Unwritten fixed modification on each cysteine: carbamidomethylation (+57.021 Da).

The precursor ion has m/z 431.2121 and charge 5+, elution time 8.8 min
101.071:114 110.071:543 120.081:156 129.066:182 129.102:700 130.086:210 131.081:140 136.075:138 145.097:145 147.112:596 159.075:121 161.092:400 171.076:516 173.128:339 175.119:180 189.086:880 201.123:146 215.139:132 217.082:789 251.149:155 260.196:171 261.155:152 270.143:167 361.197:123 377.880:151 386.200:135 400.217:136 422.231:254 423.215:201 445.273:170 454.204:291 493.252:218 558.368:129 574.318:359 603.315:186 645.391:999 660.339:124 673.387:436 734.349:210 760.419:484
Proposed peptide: none found

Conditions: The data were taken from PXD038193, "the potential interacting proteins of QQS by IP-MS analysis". The sample under study is from Arabidopsis thaliana. The proteins underwent trypsin digestion. Instrument: LTQ; fragmentation: HCD.